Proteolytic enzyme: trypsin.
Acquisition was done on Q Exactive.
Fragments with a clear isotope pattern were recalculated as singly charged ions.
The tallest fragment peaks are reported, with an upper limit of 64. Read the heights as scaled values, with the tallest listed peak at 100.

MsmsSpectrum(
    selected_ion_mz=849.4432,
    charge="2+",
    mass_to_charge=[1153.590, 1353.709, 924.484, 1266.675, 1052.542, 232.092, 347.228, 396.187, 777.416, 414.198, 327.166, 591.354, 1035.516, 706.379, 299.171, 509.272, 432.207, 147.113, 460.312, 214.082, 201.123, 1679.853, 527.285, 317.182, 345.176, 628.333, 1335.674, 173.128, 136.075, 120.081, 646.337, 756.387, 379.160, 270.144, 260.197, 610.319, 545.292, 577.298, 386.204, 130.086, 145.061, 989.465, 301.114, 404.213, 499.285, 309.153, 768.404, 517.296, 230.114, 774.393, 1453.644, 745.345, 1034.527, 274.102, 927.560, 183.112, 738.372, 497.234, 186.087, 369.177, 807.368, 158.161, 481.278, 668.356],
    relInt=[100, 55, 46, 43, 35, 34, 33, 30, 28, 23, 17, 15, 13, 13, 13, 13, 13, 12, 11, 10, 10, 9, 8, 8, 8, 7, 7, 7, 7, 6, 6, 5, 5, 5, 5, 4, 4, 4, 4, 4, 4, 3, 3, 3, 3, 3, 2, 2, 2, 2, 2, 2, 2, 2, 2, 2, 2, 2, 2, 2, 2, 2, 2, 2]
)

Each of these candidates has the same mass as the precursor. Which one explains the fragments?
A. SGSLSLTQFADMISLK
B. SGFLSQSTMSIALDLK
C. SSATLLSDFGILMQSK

A. Per candidate, the matched b and y ions number 20 for A, 4 for B and 1 for C.

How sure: confident, 99%
Fragment matches: 1153.590: y(10), 1353.709: y(12), 924.484: y(8), 1266.675: y(11), 1052.542: y(9), 232.092: b(3), 347.228: y(3), 777.416: y(7), 414.198: b(5)-H2O, 327.166: b(4)-H2O, 591.354: y(5), 1035.516: y(9)-NH3, 706.379: y(6), 432.207: b(5), 147.113: y(1), 460.312: y(4), 214.082: b(3)-H2O, 201.123: SL internal, 527.285: b(6)-H2O, 317.182: a(4), 345.176: b(4), 628.333: b(7)-H2O, 173.128: SL-CO internal, 120.081: F immonium, 646.337: b(7), 756.387: b(8)-H2O, 260.197: y(2), 545.292: b(6), 577.298: y(10)++, 130.086: y(1)-NH3, 145.061: b(2), 404.213: a(5), 768.404: y(14)-H2O++, 517.296: a(6), 230.114: TQ internal, 774.393: b(8), 1034.527: y(9)-H2O, 183.112: SL-H2O internal, 668.356: y(12)-H2O++